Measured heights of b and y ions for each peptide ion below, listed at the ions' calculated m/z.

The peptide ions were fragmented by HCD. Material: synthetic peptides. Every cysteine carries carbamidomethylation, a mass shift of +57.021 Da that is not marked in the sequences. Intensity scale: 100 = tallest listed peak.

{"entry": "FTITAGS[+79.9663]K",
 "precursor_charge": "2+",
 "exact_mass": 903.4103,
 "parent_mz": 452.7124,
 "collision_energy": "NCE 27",
 "masses": [147.113, 249.123, 328.654, 362.207, 442.170, 463.255, 543.217, 656.302, 757.349],
 "heights": [37, 100, 4, 5, 14, 6, 68, 95, 43],
 "assignment": ["y1", "b2", "y6^2", "b3", "y4", "b4", "y5", "y6", "y7"]}

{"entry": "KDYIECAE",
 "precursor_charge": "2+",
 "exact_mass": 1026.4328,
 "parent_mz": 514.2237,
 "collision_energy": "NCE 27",
 "masses": [148.060, 219.098, 244.129, 325.163, 379.128, 405.179, 407.193, 440.697, 508.171, 520.277, 649.319, 809.350, 880.387],
 "heights": [100, 54, 17, 8, 31, 11, 12, 3, 13, 38, 44, 51, 57],
 "assignment": ["y1", "y2", "b2", "b5^2", "y3", "b6^2", "b3", "b7^2", "y4", "b4", "b5", "b6", "b7"]}

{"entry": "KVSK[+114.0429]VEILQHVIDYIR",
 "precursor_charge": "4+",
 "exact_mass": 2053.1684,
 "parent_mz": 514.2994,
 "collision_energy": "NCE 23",
 "masses": [175.119, 228.171, 279.174, 288.203, 328.708, 386.221, 393.229, 423.915, 426.251, 449.771, 451.266, 458.256, 459.273, 466.930, 496.968, 499.952, 506.313, 522.285, 535.310, 557.341, 566.293, 570.343, 578.827, 580.665, 609.676, 635.369, 638.872, 642.698, 656.409, 679.377, 699.891, 749.425, 778.446, 785.452, 898.536, 915.505],
 "heights": [3, 4, 8, 1, 23, 5, 39, 7, 2, 20, 5, 7, 3, 4, 1, 2, 4, 20, 2, 12, 13, 2, 65, 3, 8, 100, 11, 7, 13, 15, 79, 14, 4, 13, 2, 4],
 "assignment": ["y1", "b2", "b4^2", "y2", "b5^2", "y9^3", "b6^2", "y10^3", "b10^3", "b7^2", "y3", "y7^2", "b11^3", "y11^3", "b12^3", "y12^3", "b8^2", "y8^2", "b13^3", "b4", "y4", "b9^2", "y9^2", "y13^3", "y14^3", "y10^2", "b10^2", "y15^3", "b5", "y5", "y11^2", "y12^2", "y6", "b6", "b7", "y7"]}

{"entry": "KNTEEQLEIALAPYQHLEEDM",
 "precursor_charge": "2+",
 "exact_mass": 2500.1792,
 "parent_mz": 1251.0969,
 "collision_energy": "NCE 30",
 "masses": [243.145, 344.193, 473.235, 602.278, 636.255, 730.337, 773.313, 843.421, 901.372, 933.473, 972.463, 990.015, 1054.537, 1064.435, 1085.547, 1119.058, 1156.584, 1161.488, 1176.571, 1232.525, 1269.668, 1340.706, 1345.609, 1416.646],
 "heights": [9, 6, 16, 22, 3, 19, 56, 34, 9, 12, 44, 9, 6, 3, 47, 3, 34, 100, 3, 38, 34, 38, 9, 12],
 "assignment": ["b2", "b3", "b4", "b5", "y5", "b6", "y6", "b7", "y7", "b16^2", "b8", "b17^2", "b18^2", "y8", "b9", "b19^2", "b10", "y9", "b20^2", "y10", "b11", "b12", "y11", "y12"]}

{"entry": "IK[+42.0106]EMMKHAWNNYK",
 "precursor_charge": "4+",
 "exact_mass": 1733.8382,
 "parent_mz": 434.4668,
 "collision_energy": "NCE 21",
 "masses": [147.113, 284.197, 310.176, 314.163, 337.842, 398.193, 399.868, 413.239, 424.219, 441.543, 466.722, 470.741, 475.897, 484.557, 506.259, 530.251, 530.770, 538.262, 541.259, 544.280, 596.290, 599.299, 656.320, 661.810, 713.342, 724.341, 795.378],
 "heights": [7, 8, 7, 3, 1, 8, 19, 8, 9, 5, 4, 9, 5, 4, 7, 2, 5, 25, 100, 2, 4, 2, 4, 6, 9, 6, 2],
 "assignment": ["y1", "b2", "y2", "b7^3", "b8^3", "y6^2", "b9^3", "b3", "y3", "y10^3", "y7^2", "b7^2", "b11^3", "y11^3", "b8^2", "b12^3", "y8^2", "y4", "y12^3", "b4", "y9^2", "b9^2", "b10^2", "y10^2", "b11^2", "y5", "y6"]}

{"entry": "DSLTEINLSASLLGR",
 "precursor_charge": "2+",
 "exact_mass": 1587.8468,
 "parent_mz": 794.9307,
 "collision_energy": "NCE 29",
 "masses": [175.119, 203.066, 232.140, 316.150, 345.224, 417.198, 458.309, 545.341, 546.241, 616.378, 659.325, 703.410, 773.368, 816.494, 886.452, 930.537, 1043.621, 1172.663, 1273.711],
 "heights": [9, 9, 16, 9, 10, 17, 3, 31, 10, 36, 10, 62, 5, 31, 10, 100, 53, 34, 29],
 "assignment": ["y1", "b2", "y2", "b3", "y3", "b4", "y4", "y5", "b5", "y6", "b6", "y7", "b7", "y8", "b8", "y9", "y10", "y11", "y12"]}

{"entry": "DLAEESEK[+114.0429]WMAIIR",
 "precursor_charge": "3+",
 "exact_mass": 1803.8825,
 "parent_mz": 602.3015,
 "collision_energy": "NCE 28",
 "masses": [175.119, 229.118, 288.203, 300.155, 302.186, 395.226, 401.287, 429.198, 472.324, 516.295, 558.241, 580.816, 603.365, 624.332, 688.853, 753.375, 774.315, 788.893, 1016.453, 1031.582, 1160.625, 1202.532, 1247.656, 1376.699],
 "heights": [10, 48, 16, 15, 3, 5, 22, 5, 66, 8, 4, 2, 54, 15, 14, 24, 4, 100, 13, 10, 3, 8, 5, 2],
 "assignment": ["y1", "b2", "y2", "b3", "y5^2", "y6^2", "y3", "b4", "y4", "y7^2", "b5", "y8^2", "y5", "y9^2", "y10^2", "y11^2", "b7", "y12^2", "b8", "y7", "y8", "b9", "y9", "y10"]}

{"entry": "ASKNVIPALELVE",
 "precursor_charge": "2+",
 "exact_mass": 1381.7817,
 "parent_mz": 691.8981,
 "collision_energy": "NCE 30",
 "masses": [148.060, 247.129, 355.713, 360.213, 391.232, 401.214, 447.774, 489.255, 500.283, 512.295, 568.837, 613.367, 710.420, 770.429, 781.457, 894.541, 1023.583, 1136.667],
 "heights": [37, 54, 4, 5, 7, 5, 25, 4, 25, 51, 8, 100, 4, 62, 22, 20, 92, 40],
 "assignment": ["y1", "y2", "b7^2", "y3", "b8^2", "b4", "b9^2", "y4", "b5", "b10^2", "b11^2", "b6", "b7", "y7", "b8", "b9", "b10", "b11"]}

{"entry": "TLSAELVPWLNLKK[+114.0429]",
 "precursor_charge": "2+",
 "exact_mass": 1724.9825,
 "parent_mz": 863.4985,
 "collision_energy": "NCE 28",
 "masses": [215.139, 261.156, 302.171, 373.208, 389.251, 502.251, 502.335, 506.801, 615.335, 616.378, 714.403, 729.462, 756.433, 915.541, 1012.594, 1111.662, 1224.746, 1353.789, 1424.826, 1511.858],
 "heights": [4, 3, 2, 2, 5, 7, 2, 2, 12, 6, 9, 4, 1, 2, 100, 15, 6, 3, 1, 3],
 "assignment": ["b2", "y1", "b3", "b4", "y2", "b5", "y3", "y7^2", "b6", "y4", "b7", "y5", "y12^2", "y6", "y7", "y8", "y9", "y10", "y11", "y12"]}

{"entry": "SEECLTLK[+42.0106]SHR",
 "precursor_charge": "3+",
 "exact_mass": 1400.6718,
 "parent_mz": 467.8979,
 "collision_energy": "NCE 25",
 "masses": [175.119, 217.082, 285.161, 312.178, 341.703, 346.124, 392.227, 399.210, 448.769, 506.155, 528.785, 569.315, 593.306, 619.239, 657.827, 682.399, 783.447, 896.531],
 "heights": [4, 38, 3, 2, 6, 4, 15, 16, 16, 2, 35, 17, 100, 1, 12, 11, 13, 6],
 "assignment": ["y1", "b2", "y4^2", "y2", "y5^2", "b3", "y6^2", "y3", "y7^2", "b4", "y8^2", "y4", "y9^2", "b5", "y10^2", "y5", "y6", "y7"]}

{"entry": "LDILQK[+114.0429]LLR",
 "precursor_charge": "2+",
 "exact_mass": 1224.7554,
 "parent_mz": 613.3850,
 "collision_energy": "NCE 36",
 "masses": [175.119, 229.118, 288.203, 342.202, 386.245, 401.287, 442.787, 455.286, 499.329, 643.425, 771.484, 825.483, 884.568, 997.652, 1112.679],
 "heights": [22, 38, 17, 26, 2, 18, 7, 2, 2, 47, 100, 1, 99, 31, 27],
 "assignment": ["y1", "b2", "y2", "b3", "y5^2", "y3", "y6^2", "b4", "y7^2", "y4", "y5", "b6", "y6", "y7", "y8"]}